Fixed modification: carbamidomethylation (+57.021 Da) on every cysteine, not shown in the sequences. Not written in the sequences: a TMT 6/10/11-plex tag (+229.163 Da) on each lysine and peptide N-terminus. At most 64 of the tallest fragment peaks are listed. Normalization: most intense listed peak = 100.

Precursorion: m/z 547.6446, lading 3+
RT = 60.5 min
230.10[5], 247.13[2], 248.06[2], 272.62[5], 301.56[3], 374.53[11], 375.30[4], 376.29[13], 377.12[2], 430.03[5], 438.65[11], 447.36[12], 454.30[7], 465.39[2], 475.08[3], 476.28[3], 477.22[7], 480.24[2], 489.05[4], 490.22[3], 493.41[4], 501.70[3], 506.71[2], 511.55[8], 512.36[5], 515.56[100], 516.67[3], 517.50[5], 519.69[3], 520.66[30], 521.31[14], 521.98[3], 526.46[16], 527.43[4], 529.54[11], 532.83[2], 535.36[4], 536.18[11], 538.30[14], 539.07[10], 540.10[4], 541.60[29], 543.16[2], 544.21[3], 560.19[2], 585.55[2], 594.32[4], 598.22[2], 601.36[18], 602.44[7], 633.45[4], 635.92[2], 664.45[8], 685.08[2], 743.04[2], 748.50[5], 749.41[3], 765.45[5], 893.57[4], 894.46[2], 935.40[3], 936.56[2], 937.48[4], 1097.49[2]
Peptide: HSPLTQM(ox)GPAK - confident, 99%
Formula: C66[13C]8H123N17[15N]2O20S
Precursor error: -0.1 ppm
Backbone bonds with an ion: 8 of 10
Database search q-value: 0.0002
Protein: Small ribosomal subunit protein bS1m (MRPS28, Q9Y2Q9)
Location: 86-96
Species: Homo sapiens
Neutral mass: 1639.912 Da
Order not fixed by the main ion series: H1-S2, P3-L4
Annotation: 520.66 b7²⁺ | 541.60 parent-H2O³⁺ | 601.36 y4 | 526.46 y3-H2O | 376.29 y1 | 447.36 y2 | 438.65 y6²⁺ or b6-H2O²⁺ | 374.53 b5-H2O²⁺ or y5²⁺ | 664.45 b4 | 602.44 y4 M+1 | 454.30 b2 | 765.45 b5 | 748.50 y5 | 633.45 b10²⁺ | 893.57 b6 | 594.32 y9²⁺ | 749.41 y5 M+1 | 1097.49 b8 | 894.46 b6 M+1 | 377.12 y1 M+1

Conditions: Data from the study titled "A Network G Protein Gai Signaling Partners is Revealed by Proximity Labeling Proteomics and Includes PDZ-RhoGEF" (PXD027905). Biological source: Homo sapiens. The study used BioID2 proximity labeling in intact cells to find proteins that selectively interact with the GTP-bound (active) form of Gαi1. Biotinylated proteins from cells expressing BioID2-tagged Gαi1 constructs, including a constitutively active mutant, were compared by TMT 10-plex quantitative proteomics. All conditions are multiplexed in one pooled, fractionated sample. Proteins were cut into peptides with trypsin. Fragment spectra were generated by CID and measured on Orbitrap Fusion. The fragment scans are low resolution (about ±0.5 m/z).